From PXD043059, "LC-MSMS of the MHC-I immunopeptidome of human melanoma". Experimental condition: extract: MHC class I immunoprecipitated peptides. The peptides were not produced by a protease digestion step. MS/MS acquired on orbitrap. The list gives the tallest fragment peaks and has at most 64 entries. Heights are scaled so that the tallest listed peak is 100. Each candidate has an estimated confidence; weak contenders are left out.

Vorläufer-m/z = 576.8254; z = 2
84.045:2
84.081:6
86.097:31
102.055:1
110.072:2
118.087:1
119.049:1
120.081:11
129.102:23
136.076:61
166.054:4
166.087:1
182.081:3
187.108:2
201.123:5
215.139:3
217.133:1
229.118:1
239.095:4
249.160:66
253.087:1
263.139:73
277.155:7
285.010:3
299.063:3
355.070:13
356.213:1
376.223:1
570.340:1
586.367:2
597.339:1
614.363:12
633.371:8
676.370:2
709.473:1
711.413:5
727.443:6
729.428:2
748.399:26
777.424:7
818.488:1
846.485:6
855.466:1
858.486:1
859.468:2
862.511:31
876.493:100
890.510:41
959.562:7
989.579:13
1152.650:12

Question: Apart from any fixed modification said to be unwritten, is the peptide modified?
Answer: No modifications to list.

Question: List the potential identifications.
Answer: YIKDRTLPF
Confidence: very strong, 99%
Alternative assignments: none found

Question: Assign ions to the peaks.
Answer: 84.081 -> immonium K-17 | 86.097 -> immonium L/I | 120.081 -> immonium F | 136.076 -> immonium Y | 166.087 -> y1 | 215.139 -> internal TL | 249.160 -> a2 | 263.139 -> y2 | 277.155 -> b2 | 376.223 -> y3 | 633.371 -> y5 | 748.399 -> y6 | 777.424 -> b6 | 858.486 -> y7-18 | 859.468 -> y7-17 | 862.511 -> a7 | 876.493 -> y7 | 890.510 -> b7 | 989.579 -> y8 | 1152.650 -> p

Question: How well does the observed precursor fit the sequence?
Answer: Calculated m/z: 576.8242; error: +2.0 ppm.

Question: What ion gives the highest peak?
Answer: m/z 876.493 corresponds to y7, i.e. the last 7 residues (KDRTLPF), charge 1+.